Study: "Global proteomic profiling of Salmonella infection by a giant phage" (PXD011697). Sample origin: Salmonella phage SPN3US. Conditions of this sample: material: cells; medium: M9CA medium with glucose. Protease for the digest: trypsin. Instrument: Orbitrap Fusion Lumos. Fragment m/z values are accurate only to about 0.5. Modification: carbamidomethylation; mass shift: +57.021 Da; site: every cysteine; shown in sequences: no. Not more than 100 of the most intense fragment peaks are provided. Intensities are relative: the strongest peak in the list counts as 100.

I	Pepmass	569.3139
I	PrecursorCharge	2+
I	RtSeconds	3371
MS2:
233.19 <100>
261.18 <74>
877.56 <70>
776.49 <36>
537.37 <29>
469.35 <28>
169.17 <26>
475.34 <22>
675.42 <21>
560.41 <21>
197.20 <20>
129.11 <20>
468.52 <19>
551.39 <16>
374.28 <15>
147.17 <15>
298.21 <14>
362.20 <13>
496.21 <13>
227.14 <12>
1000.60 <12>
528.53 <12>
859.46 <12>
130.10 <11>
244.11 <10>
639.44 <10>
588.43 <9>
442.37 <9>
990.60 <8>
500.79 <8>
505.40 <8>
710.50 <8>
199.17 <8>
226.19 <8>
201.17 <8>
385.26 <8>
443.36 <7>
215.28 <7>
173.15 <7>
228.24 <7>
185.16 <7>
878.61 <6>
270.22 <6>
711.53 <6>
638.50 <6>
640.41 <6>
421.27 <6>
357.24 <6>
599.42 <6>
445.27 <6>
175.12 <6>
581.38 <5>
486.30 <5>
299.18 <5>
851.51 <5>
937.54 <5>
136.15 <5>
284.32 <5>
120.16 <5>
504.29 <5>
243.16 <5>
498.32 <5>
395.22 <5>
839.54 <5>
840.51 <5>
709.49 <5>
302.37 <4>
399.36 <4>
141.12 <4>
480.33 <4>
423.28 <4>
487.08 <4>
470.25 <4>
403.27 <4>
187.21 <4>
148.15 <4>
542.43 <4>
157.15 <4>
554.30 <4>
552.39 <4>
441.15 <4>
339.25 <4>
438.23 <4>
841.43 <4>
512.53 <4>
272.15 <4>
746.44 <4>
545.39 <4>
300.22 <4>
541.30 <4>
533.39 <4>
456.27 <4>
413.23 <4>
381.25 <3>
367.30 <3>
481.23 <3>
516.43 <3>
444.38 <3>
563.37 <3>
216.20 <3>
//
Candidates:
  M[Oxidation]LTTSLTLNK | almost certain
Modified residues: oxidation on M1 | Calculated mass: 1136.6111 Da | Share of listed intensity explained: 46% | Cleavages seen: 8 of 9 | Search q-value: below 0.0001 | Order not fixed by the main ion series: L8-N9
Fragment ions:
mz,ion
147.17,y1
374.28,y3
475.34,y4
588.43,y5
675.42,y6
776.49,y7
877.56,y8
990.60,y9
362.20,b3
129.11,y1-H2O
357.24,y3-NH3
445.27,b4-H2O
746.44,b7-H2O
859.46,b8-H2O
120.16,a1
233.19,a2
244.11,y2-NH3 or b2-NH3
261.18,y2 or b2
560.41,precursor-H2O++
878.61,y8 13C